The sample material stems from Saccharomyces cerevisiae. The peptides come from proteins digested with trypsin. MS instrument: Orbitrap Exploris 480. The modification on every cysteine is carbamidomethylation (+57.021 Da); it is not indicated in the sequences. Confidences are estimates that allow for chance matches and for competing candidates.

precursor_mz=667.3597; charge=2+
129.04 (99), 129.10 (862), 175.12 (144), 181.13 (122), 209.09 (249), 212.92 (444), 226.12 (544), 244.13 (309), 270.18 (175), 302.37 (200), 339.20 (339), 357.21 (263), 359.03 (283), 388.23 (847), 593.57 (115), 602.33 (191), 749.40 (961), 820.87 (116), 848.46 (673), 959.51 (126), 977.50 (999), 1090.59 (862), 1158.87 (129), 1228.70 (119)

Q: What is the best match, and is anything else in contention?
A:
1. DKLEVFVDGGVR 99%

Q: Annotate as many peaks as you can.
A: 175.12 y1 | 226.12 b2-H2O | 244.13 b2 | 339.20 b3-H2O | 357.21 b3 | 388.23 y4 | 602.33 y6 | 749.40 y7 | 848.46 y8 | 959.51 y9-H2O | 977.50 y9 | 1090.59 y10

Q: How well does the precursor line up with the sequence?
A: Calc. m/z 667.3592, error +0.8 ppm.

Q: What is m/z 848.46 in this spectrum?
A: Peak m/z 848.46 -> y8: the last 8 residues (VFVDGGVR), charge 1+.